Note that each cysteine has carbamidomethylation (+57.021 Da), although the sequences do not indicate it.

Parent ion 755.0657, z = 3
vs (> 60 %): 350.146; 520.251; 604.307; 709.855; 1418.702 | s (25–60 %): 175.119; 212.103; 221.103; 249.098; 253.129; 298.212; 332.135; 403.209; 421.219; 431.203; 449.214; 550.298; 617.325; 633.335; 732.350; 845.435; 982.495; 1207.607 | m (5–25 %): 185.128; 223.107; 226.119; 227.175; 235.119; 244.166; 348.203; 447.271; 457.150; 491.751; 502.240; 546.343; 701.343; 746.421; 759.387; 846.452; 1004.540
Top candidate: (pyro)-QHTVALIVPNPQHLDEIAER
Estimated confidence: very strong, 99%
Mods: cyclisation to pyroglutamate on the N-terminus
Error: -0.2 ppm
Cleavages seen: 13 of 19
Order not shown by the fragments: Q1-H2, P9-N10, P11-Q12, E16-E19
Annotation:
ion	m/z
b5+	520.251
b3+	350.146
y12+	1418.702
y12++	709.855
y10++	604.307
y10+	1207.607
y8+	982.495
b2+	249.098
b4+	449.214
b6+	633.335
b3-H2O+	332.135
y7+	845.435
b4-H2O+	431.203
internal PN	212.103
internal ALI	298.212
a2+	221.103
a4+	421.219
y5+	617.325
y1+	175.119
y6+	732.350
internal PQ	226.119
y13++	759.387
internal LI	227.175
b5-H2O+	502.240
b7+	746.421
y8++	491.751
y12-NH3++	701.343
internal AL	185.128

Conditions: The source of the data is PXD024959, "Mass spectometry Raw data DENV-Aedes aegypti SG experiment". Species in the dataset: Aedes aegypti and Dengue virus. Peptides were produced with trypsin as the protease.